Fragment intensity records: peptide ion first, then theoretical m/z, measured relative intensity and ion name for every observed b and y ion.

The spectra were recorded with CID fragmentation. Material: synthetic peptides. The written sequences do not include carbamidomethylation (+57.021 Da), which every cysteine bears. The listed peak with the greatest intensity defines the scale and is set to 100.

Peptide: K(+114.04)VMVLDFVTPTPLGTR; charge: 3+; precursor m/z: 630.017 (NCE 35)
272.166	4	y5(2+)
322.690	2	y6(2+)
333.188	3	y3
342.214	4	b2
371.216	44	y7(2+)
421.740	37	y8(2+)
446.272	2	y4
471.274	2	y9(2+)
473.254	2	b3
474.255	10	b7(2+)
523.789	33	b8(2+)
543.325	22	y5
544.809	8	y10(2+)
572.322	4	b4
574.313	90	b9(2+)
602.322	7	y11(2+)
644.373	6	y6
658.864	1	y12(2+)
673.363	6	b11(2+)
685.407	3	b5
741.425	100	y7
773.919	1	y14(2+)
778.431	2	b13(2+)
800.433	8	b6
842.473	37	y8
857.466	2	b15(2+)
941.541	2	y9
947.502	13	b7
1046.570	17	b8
1147.618	13	b9

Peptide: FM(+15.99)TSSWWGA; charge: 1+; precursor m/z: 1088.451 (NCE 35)
333.156	3	y3
396.159	3	b3
483.191	8	b4
519.235	10	y4
570.223	5	b5
606.267	5	y5
693.299	10	y6
756.302	44	b6
794.347	27	y7
941.382	11	y8
942.381	100	b7
999.403	47	b8

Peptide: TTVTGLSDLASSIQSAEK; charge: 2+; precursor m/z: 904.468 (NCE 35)
276.155	2	y2
347.193	4	y3
403.219	3	b4
434.225	24	y4
460.240	1	b5
562.283	25	y5
573.324	7	b6
574.793	2	y11(2+)
660.356	4	b7
675.367	21	y6
753.886	24	y15(2+)
762.399	52	y7
775.383	13	b8
803.420	14	y16(2+)
849.431	100	y8
853.944	5	y17(2+)
888.467	17	b9
920.468	62	y9
959.504	28	b10
1033.552	20	y10
1046.536	13	b11
1133.568	5	b12
1148.579	31	y11
1235.611	62	y12
1246.652	5	b13
1348.695	8	y13
1374.711	16	b14
1405.717	17	y14
1461.743	6	b15
1506.765	7	y15
1532.780	4	b16
1661.823	9	b17

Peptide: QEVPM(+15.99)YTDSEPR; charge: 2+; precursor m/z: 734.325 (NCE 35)
258.108	7	b2
272.172	11	y2
357.177	19	b3
401.214	2	y3
488.246	8	y4
556.240	100	y9(2+)
601.265	3	b5
603.273	9	y5
605.774	14	y10(2+)
670.295	13	y11(2+)
704.321	12	y6
764.328	1	b6
865.376	2	b7
867.384	6	y7
980.403	4	b8
1014.420	2	y8
1111.472	72	y9
1196.478	4	b10
1210.541	8	y10
1293.530	1	b11

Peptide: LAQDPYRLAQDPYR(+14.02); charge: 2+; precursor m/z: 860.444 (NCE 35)
449.251	81	y3
564.278	1	y4
646.841	77	y10(2+)
704.354	1	y11(2+)
844.431	23	b7
876.457	1	y7
1156.611	2	b10
1271.638	100	b11
1531.754	2	b13

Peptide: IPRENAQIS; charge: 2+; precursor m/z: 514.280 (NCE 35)
219.134	15	y2
347.193	2	y3
367.245	3	b3
405.217	89	b7(2+)
418.230	1	y4
457.738	15	y8(2+)
461.759	100	b8(2+)
496.288	17	b4
610.331	3	b5
681.368	7	b6
809.426	78	b7
817.416	1	y7
914.469	2	y8
922.510	1	b8

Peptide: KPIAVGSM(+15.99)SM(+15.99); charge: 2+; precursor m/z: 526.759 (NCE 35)
166.053	4	y1
226.155	13	b2
253.085	14	y2
327.203	1	b7(2+)
339.239	14	b3
400.121	3	y3
400.720	2	b8(2+)
410.276	19	b4
444.236	5	b9(2+)
487.153	8	y4
509.345	100	b5
544.174	46	y5
566.366	8	b6
643.243	21	y6
653.398	4	b7
714.280	20	y7
800.433	20	b8
827.364	4	y8
887.466	14	b9
924.417	1	y9

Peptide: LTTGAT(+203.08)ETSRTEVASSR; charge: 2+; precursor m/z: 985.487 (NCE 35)
349.183	9	y3
373.208	1	b4
420.220	12	y4
444.245	6	b5
496.760	2	y9(2+)
519.289	100	y5
547.283	27	y10(2+)
611.302	3	b10(2+)
611.805	3	y11(2+)
648.331	71	y6
661.825	2	b11(2+)
726.347	10	b12(2+)
749.379	53	y7
763.868	9	y12(2+)
775.881	1	b13(2+)
799.387	13	y13(2+)
811.399	6	b14(2+)
827.898	19	y14(2+)
854.915	4	b15(2+)
877.415	2	b7
878.421	25	y15(2+)
898.431	2	b16(2+)
905.480	16	y8
928.945	9	y16(2+)
978.463	4	b8
992.512	1	y9
1093.560	9	y10
1221.596	15	b10
1222.602	4	y11
1322.643	2	b11
1451.686	68	b12
1526.729	1	y12
1550.754	8	b13
1597.766	2	y13
1621.792	5	b14
1708.824	7	b15
1795.856	23	b16

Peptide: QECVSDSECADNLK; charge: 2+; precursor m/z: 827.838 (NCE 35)
258.108	6	b2
260.197	2	y2
374.240	9	y3
418.139	6	b3
489.267	17	y4
517.208	6	b4
560.304	19	y5
569.738	8	y10(2+)
604.240	5	b5
699.287	36	y12(2+)
719.266	17	b6
720.334	58	y6
763.809	42	y13(2+)
806.299	17	b7
849.377	20	y7
935.341	6	b8
936.409	42	y8
1051.436	28	y9
1138.468	100	y10
1166.409	3	b10
1237.536	17	y11
1281.436	3	b11
1397.567	9	y12
1508.563	5	b13

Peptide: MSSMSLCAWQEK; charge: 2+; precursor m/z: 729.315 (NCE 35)
219.080	2	b2
276.155	7	y2
306.112	9	b3
404.214	15	y3
411.184	1	y6(2+)
437.152	5	b4
467.726	3	y7(2+)
511.242	3	y8(2+)
524.184	5	b5
576.762	2	y9(2+)
590.293	29	y4
620.278	15	y10(2+)
637.268	12	b6
661.330	30	y5
663.794	17	y11(2+)
797.299	5	b7
821.361	68	y6
868.336	7	b8
934.445	38	y7
1021.477	100	y8
1054.416	12	b9
1152.518	15	y9
1182.474	9	b10
1239.550	11	y10
1311.517	8	b11
1326.582	4	y11